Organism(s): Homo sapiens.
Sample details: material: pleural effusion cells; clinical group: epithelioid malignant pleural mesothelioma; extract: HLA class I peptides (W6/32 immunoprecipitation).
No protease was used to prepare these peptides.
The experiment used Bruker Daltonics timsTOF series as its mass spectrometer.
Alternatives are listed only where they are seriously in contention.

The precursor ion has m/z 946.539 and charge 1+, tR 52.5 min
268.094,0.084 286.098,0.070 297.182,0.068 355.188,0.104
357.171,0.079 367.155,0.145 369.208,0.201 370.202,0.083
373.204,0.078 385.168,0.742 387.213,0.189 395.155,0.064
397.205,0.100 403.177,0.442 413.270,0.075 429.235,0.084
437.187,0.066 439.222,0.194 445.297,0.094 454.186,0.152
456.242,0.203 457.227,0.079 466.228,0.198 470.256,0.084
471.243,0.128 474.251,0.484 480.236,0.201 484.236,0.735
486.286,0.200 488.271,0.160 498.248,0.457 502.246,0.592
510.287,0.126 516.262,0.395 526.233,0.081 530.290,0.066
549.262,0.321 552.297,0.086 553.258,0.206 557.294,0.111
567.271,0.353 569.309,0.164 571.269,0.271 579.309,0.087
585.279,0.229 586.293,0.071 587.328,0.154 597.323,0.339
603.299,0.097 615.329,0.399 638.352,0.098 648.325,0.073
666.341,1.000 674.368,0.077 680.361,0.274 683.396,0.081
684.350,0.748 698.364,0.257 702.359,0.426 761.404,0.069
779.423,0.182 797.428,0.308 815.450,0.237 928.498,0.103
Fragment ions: 445.297 -> y4; 403.177 -> b4; 502.246 -> b5 +V; 615.329 -> b6 +I; 702.359 -> b7 +S; 815.450 -> b8 +L; 385.168 -> b4-18; 484.236 -> b5-18; 597.323 -> b6-18; 684.350 -> b7-18; 797.428 -> b8-18; 474.251 -> a5; 587.328 -> a6; 674.368 -> a7; 413.270 -> int. VISL
Proposed peptides:
1. VESSVISLL - low, 40%
2. ATTIDLSIL - very low, 30%
3. ALTTDISLI - very low, 25%
Neutral mass: 945.532 Da